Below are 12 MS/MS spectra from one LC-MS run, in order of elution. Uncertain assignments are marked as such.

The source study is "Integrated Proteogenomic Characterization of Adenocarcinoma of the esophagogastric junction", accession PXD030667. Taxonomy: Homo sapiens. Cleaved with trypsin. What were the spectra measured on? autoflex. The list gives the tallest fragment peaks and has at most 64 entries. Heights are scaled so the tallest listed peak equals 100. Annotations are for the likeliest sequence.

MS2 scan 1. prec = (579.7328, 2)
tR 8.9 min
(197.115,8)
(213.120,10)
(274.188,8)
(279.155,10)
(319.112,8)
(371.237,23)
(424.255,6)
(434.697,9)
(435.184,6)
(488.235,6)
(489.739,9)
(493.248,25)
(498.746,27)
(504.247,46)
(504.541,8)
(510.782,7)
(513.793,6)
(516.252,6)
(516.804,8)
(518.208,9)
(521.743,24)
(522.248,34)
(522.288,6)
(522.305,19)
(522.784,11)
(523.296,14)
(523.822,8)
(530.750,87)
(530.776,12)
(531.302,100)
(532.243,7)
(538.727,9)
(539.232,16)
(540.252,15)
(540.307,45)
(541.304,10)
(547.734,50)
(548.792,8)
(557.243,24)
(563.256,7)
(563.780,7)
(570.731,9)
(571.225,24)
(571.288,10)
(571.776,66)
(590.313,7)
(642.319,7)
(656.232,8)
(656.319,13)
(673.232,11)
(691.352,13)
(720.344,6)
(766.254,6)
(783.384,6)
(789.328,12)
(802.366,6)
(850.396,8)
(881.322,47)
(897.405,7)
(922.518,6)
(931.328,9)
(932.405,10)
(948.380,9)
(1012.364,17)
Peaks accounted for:
b5-H2O++: 319.112
b4+: 488.235
y4+: 504.247
p-H3PO4++: 530.750
b5-H3PO4+: 557.243
p-H2O++: 570.731
p-NH3++: 571.225
b7+: 881.322
b8+: 1012.364
Match: RPM[+15.9949]SS[+79.9663]PEMK
Reliability: strong, 90%
Alternatives: RPM[+15.9949]S[+79.9663]SPEMK (very weak, 5%)
Share of listed intensity explained: 25% | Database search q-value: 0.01 | Order not fixed by the main ion series: R1-S4, P6-E7

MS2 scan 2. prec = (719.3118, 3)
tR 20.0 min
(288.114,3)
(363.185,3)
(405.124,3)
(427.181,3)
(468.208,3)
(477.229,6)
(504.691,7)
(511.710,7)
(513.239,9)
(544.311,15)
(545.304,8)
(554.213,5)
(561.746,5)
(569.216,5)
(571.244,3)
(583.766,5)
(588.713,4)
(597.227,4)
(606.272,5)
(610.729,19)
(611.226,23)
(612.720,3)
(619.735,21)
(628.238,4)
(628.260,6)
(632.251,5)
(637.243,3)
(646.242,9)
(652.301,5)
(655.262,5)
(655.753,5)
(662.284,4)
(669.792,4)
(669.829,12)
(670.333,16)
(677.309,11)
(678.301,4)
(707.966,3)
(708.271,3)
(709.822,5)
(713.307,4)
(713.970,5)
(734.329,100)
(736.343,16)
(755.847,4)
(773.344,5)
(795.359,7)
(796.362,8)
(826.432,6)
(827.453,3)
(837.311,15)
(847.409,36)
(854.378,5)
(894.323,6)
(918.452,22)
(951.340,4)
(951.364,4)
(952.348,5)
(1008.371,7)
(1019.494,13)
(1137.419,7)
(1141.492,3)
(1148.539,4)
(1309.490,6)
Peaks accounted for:
y3+: 363.185
y4+: 477.229
b9++: 504.691
b5-H3PO4+: 513.239
b10++: 569.216
y5+: 606.272
b11-H2O++: 610.729
b5+: 611.226
b11++: 619.735
internal PENGET: 628.260
b12-H2O++: 646.242
b12++: 655.262
y6+: 677.309
b6+: 708.271
p-H2O+++: 713.307
y7+: 734.329
y15++: 773.344
b7+: 837.311
y8+: 847.409
y9+: 918.452
b8+: 951.364
b9+: 1008.371
y10+: 1019.494
b10+: 1137.419
y11+: 1148.539
b12+: 1309.490
Match: TGRDT[+79.9663]PENGETAIGAENSEK
Reliability: moderate, 80%
Alternatives: T[+79.9663]GRDTPENGETAIGAENSEK (very weak, 20%)

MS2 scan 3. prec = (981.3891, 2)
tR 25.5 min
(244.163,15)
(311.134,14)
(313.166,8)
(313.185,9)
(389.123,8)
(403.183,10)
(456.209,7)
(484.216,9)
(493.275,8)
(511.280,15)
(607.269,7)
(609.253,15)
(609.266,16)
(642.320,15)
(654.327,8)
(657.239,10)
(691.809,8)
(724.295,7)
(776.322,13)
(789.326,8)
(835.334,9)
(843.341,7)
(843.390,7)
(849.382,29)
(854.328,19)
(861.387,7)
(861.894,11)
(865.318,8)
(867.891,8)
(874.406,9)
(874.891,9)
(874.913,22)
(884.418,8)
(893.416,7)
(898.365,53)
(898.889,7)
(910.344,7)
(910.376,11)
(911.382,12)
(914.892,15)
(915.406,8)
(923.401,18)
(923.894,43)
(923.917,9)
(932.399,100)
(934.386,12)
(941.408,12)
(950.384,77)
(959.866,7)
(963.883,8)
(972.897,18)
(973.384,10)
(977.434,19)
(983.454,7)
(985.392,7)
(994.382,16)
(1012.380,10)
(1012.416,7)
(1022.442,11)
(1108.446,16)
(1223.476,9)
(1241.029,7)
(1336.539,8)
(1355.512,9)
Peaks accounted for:
y2+: 244.163
y3-H3PO4+: 313.185
y5-H3PO4+: 511.280
y5+: 609.266
y6+: 724.295
b14++: 776.322
y7-H2O+: 835.334
b8-H3PO4+: 843.390
b7+: 854.328
p-H3PO4++: 932.399
y8+: 950.384
p-NH3++: 972.897
b9-H2O+: 994.382
b9+: 1012.416
y10+: 1108.446
y11+: 1223.476
Match: KNST[+79.9663]DLDSAPEDPTS[+79.9663]PK
Reliability: weak, 55%
Alternatives: KNS[+79.9663]TDLDSAPEDPTS[+79.9663]PK (very weak, 35%)

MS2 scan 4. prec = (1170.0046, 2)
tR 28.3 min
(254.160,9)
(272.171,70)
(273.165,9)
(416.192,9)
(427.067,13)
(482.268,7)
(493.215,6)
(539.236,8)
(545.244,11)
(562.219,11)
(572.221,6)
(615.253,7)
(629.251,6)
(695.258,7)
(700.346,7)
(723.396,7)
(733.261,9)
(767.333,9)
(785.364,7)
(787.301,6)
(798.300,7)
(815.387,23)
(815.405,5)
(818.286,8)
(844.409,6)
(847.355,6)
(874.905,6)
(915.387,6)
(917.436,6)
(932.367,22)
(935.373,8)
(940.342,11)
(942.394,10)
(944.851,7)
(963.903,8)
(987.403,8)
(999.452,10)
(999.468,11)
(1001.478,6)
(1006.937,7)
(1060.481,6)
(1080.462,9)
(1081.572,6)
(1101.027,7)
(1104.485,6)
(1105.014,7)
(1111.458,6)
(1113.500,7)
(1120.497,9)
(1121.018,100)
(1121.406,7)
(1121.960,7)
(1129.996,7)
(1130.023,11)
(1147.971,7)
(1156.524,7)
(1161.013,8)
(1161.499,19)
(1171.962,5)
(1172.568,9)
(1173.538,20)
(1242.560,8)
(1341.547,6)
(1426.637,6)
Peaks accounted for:
y2-H2O+: 254.160
y2+: 272.171
b5+: 545.244
y7+: 815.387
b8+: 932.367
y9+: 999.468
b9+: 1060.481
y19++: 1104.485
p-H3PO4++: 1121.018
b10-NH3+: 1156.524
p-H2O++: 1161.013
p-NH3++: 1161.499
b10+: 1173.538
b11-H3PO4+: 1242.560
b13-H3PO4+: 1426.637
Match: MPTQSEEEKLS[+79.9663]PSPTTEDPR
Reliability: moderate, 80%
Alternatives: MPTQSEEEKLSPS[+79.9663]PTTEDPR (very weak, 10%)

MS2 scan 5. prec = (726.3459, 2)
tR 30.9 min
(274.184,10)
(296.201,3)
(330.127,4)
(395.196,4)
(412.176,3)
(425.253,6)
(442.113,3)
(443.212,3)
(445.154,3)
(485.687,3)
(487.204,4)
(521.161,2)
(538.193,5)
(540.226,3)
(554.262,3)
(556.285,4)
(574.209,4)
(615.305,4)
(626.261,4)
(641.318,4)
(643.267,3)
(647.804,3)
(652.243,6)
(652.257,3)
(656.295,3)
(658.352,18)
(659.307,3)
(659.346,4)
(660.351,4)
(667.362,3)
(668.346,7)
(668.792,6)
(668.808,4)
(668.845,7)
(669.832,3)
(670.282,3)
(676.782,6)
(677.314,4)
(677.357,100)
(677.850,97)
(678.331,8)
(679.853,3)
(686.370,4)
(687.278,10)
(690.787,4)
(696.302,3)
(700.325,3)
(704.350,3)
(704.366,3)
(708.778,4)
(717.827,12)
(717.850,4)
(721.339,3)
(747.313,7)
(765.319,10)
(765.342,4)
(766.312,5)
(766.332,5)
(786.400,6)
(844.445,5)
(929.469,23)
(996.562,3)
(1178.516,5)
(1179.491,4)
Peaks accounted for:
y2+: 274.184
b4-H3PO4+: 425.253
y10-NH3++: 540.226
y11-H3PO4++: 556.285
b6+: 677.314
p-H3PO4++: 677.357
y6+: 704.350
p-NH3++: 717.827
y9+: 929.469
b11+: 1178.516
Match: KNLS[+79.9663]PGAVESDVR
Reliability: strong, 90%
Share of listed intensity explained: 34% | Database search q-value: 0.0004 | Order not fixed by the main ion series: K1-S4, P5-G6, V8-D11, V12-R13

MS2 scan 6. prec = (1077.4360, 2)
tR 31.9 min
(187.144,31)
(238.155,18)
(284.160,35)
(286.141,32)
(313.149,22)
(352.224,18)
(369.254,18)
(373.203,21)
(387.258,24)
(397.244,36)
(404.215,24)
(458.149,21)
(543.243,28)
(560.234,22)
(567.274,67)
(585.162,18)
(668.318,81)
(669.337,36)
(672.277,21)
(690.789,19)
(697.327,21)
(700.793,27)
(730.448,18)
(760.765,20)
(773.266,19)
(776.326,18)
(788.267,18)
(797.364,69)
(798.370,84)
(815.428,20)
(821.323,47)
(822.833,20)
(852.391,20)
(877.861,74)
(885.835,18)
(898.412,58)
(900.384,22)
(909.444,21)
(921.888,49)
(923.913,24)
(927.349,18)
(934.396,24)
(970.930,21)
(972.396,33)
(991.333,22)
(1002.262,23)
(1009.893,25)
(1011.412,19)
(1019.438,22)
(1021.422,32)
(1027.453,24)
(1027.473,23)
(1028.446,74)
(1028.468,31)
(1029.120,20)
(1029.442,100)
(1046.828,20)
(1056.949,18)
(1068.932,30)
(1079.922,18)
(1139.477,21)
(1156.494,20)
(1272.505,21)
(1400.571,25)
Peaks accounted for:
a2+: 187.144
b3-H2O+: 284.160
b4-H2O+: 397.244
y3+: 404.215
y4+: 567.274
y5+: 668.318
y6+: 797.364
y14-H3PO4++: 821.323
y15-H3PO4++: 877.861
y7+: 898.412
b9-H3PO4+: 900.384
y8+: 1027.453
p-H3PO4++: 1028.446
b10-H3PO4+: 1029.442
y9-NH3+: 1139.477
y9+: 1156.494
y11+: 1400.571
Match: LTSIGS[+79.9663]DEDEETETYQEK
Reliability: strong, 90%
Alternatives: LTS[+79.9663]IGSDEDEETETYQEK (very weak, 5%)
Share of listed intensity explained: 42% | Order not fixed by the main ion series: L1-D7, E8-D9, Q16-K18

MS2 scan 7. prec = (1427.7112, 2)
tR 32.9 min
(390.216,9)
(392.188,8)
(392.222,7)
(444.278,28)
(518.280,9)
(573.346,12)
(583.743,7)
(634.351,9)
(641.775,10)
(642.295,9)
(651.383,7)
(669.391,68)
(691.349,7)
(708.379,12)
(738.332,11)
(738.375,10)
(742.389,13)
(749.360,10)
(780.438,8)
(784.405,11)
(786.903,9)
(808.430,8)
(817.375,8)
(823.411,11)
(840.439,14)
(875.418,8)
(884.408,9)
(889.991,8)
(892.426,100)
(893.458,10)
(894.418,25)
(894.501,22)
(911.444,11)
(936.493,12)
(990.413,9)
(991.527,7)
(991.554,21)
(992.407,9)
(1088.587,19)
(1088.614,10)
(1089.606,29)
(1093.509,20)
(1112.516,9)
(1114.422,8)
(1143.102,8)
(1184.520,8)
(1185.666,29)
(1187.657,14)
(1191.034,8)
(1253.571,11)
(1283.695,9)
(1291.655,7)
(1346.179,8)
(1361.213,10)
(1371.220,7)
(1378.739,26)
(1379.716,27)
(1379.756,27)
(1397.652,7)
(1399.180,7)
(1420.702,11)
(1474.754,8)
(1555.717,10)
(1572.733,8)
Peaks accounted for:
y4+: 444.278
y6-H2O+: 651.383
y6+: 669.391
b6-NH3+: 691.349
b6+: 708.379
b13++: 738.332
y7-NH3+: 780.438
b7+: 823.411
b16-NH3++: 875.418
b8-H3PO4+: 892.426
y8+: 894.501
b8+: 990.413
y9+: 991.554
y10+: 1088.614
b20++: 1093.509
b10+: 1184.520
y11+: 1185.666
p-H3PO4++: 1378.739
y13+: 1379.756
b14-H3PO4+: 1474.754
b14-NH3+: 1555.717
b14+: 1572.733
Match: VISHDRDS[+79.9663]PPPPPPPPPPPQPQPSLK
Reliability: strong, 90%
Share of listed intensity explained: 50% | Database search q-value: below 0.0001 | Order not fixed by the main ion series: V1-R6, P19-Q20, P21-Q22, P23-K26

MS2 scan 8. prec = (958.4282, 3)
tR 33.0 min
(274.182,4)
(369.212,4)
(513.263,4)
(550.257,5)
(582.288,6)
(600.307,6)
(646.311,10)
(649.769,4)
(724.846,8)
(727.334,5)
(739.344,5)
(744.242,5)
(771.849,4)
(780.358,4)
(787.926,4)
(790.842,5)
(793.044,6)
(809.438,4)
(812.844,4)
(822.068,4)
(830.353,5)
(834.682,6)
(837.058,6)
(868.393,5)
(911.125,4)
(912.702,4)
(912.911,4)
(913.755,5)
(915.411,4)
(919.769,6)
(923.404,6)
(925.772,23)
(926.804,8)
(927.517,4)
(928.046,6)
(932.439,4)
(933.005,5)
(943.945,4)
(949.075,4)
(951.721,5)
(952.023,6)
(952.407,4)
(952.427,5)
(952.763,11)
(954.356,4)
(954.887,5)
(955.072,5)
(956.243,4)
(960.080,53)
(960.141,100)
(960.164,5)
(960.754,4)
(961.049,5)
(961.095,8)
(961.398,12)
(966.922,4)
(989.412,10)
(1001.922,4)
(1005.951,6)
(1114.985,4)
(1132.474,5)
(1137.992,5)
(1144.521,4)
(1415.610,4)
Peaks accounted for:
y2+: 274.182
b11-H3PO4++: 550.257
b6-H2O+: 582.288
b6+: 600.307
y5+: 646.311
b12++: 649.769
y16-NH3++: 923.404
p-H3PO4+++: 925.772
b17-NH3++: 952.407
p-H2O+++: 952.427
p-NH3+++: 952.763
b18-NH3++: 1001.922
Match: RAPSTSPS[+79.9663]FEGTQETYTVAHEENVR
Reliability: very weak, 15%
Alternatives: RAPSTS[+79.9663]PSFEGTQETYTVAHEENVR (very weak, 10%); RAPSTSPSFEGTQETY[+79.9663]TVAHEENVR (very weak, 10%); RAPSTSPSFEGTQETYT[+79.9663]VAHEENVR (very weak, 10%)

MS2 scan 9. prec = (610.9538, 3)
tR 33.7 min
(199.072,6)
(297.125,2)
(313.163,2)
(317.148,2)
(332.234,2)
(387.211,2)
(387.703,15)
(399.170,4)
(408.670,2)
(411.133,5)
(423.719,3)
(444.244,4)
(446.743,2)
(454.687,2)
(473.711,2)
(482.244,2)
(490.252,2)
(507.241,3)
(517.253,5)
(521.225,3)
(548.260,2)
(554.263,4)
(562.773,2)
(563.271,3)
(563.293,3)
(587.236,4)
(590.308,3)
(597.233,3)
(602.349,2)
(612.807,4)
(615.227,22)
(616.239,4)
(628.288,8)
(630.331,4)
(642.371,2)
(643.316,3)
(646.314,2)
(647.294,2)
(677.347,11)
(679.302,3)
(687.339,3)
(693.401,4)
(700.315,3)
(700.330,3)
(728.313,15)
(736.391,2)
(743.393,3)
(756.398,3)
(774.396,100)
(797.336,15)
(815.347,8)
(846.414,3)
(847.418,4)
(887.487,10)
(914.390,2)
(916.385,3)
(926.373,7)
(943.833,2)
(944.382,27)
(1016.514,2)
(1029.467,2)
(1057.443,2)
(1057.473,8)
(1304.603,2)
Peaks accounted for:
b3-H3PO4+: 313.163
y3+: 332.234
y7++: 387.703
b7-H2O++: 399.170
b3+: 411.133
y8++: 444.244
b5-H3PO4+: 517.253
a5+: 587.236
y5+: 590.308
b5+: 615.227
internal PSEEGK: 628.288
b6-H3PO4+: 630.331
y6+: 677.347
a6+: 700.315
b6+: 728.313
y7-H2O+: 756.398
y7+: 774.396
b7-H2O+: 797.336
b7+: 815.347
b8-H3PO4+: 846.414
y8+: 887.487
a8+: 916.385
b8-H2O+: 926.373
b8+: 944.382
y9+: 1016.514
b9+: 1057.473
Match: RSS[+79.9663]GFISELPSEEGKK
Reliability: weak, 55%
Alternatives: RS[+79.9663]SGFISELPSEEGKK (weak, 45%)

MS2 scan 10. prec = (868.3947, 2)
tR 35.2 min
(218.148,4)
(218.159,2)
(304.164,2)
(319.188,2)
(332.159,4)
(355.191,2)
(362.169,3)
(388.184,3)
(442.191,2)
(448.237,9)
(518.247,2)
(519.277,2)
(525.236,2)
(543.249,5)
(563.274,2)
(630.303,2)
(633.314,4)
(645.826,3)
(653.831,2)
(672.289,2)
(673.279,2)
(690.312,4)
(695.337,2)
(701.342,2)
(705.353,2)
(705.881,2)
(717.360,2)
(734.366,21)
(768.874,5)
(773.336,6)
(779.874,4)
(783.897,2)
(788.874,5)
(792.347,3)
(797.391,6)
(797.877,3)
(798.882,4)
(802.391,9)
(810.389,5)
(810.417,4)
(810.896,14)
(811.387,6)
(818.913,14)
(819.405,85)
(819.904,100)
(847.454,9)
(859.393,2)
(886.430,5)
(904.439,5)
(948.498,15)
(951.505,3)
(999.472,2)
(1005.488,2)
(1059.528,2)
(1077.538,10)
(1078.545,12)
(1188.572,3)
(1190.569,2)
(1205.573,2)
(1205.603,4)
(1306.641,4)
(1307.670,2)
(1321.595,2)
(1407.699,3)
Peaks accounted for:
y2+: 218.148
b3-H3PO4+: 332.159
y4+: 448.237
y5+: 519.277
y6+: 633.314
y12++: 653.831
b6-H3PO4+: 690.312
y13-H2O++: 695.337
y7+: 734.366
y14-H2O++: 768.874
p-H3PO4++: 819.405
p-H3PO4++ isotope: 819.904
y8+: 847.454
p-H2O++: 859.393
b8-H3PO4+: 904.439
y9+: 948.498
b9-H3PO4+: 1005.488
y10-H2O+: 1059.528
y10+: 1077.538
y10+ isotope: 1078.545
y11-NH3+: 1188.572
b11-H3PO4+: 1190.569
y11+: 1205.603
y12+: 1306.641
y13+: 1407.699
Match: T[+79.9663]FTTQETITNAETAK
Reliability: moderate, 80%
Alternatives: TFT[+79.9663]TQETITNAETAK (very weak, 15%)

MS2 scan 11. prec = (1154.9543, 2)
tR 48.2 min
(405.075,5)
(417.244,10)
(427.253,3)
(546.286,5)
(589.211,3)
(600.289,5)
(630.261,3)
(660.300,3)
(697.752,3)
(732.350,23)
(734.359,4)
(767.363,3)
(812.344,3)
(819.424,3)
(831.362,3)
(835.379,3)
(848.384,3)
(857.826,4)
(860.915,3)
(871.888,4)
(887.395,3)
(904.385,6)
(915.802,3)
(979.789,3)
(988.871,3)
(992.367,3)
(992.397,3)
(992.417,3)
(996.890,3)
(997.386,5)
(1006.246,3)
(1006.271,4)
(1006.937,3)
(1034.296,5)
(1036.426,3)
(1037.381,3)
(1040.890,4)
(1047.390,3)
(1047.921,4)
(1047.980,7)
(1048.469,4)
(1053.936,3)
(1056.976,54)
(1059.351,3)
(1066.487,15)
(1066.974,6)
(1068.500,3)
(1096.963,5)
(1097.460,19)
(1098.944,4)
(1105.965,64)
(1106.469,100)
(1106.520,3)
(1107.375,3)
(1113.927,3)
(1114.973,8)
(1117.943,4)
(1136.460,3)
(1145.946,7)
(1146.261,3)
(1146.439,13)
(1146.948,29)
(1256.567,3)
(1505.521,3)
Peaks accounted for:
y3+: 417.244
y4+: 546.286
b6+: 600.289
y11++: 697.752
y6+: 732.350
y8+: 904.385
y16-NH3++: 988.871
y16++: 997.386
y17++: 1040.890
y18-H3PO4++: 1048.469
p-H3PO4++: 1105.965
p-H3PO4++ isotope: 1106.469
p-H2O++: 1145.946
p-NH3++: 1146.439
p-NH3++ isotope: 1146.948
y12-H2O+: 1505.521
Match: DLSGNLWERS[+79.9663]S[+79.9663]GDGEELER
Reliability: very strong, 98%
Share of listed intensity explained: 53% | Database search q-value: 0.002 | Order not fixed by the main ion series: D1-L2, G4-L6, W7-E8, R9-S11, G12-D13, G14-E15, L17-R19

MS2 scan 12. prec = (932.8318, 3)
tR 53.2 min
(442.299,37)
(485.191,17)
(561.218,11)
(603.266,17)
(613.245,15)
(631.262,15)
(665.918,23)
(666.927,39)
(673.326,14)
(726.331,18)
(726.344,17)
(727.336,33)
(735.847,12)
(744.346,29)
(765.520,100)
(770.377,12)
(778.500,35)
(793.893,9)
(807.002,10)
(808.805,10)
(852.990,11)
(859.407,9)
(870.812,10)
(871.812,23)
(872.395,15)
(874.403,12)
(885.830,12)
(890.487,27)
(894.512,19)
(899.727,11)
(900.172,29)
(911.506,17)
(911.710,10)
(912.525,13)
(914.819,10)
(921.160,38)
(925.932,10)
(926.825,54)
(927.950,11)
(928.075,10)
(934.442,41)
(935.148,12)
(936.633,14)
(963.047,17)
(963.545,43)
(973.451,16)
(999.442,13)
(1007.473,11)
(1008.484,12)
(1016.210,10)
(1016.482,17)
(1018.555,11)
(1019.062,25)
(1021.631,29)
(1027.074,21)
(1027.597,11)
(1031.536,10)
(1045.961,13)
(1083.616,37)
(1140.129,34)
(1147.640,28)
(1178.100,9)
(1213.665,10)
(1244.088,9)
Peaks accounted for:
y4+: 442.299
b5-H2O+: 485.191
a6+: 603.266
b6-H2O+: 613.245
b6+: 631.262
y12++: 665.918
b7-H2O+: 726.344
b7-NH3+: 727.336
b7+: 744.346
y7+: 765.520
y14++: 778.500
y15-H2O++: 852.990
y23+++: 870.812
b8+: 872.395
p-H3PO4+++: 900.172
y16++: 912.525
p-H2O+++: 926.825
y17++: 963.047
b9+: 973.451
b18-H2O++: 1007.473
b18++: 1016.482
y18-NH3++: 1018.555
y18-NH3++ isotope: 1019.062
y9+: 1021.631
y18++: 1027.074
y19++: 1083.616
y20++: 1147.640
b21++: 1178.100
Match: EGSTQQLQTTS[+79.9663]PKPLVQQPILPVVK
Reliability: moderate, 70%
Alternatives: EGSTQQLQTT[+79.9663]SPKPLVQQPILPVVK (very weak, 15%)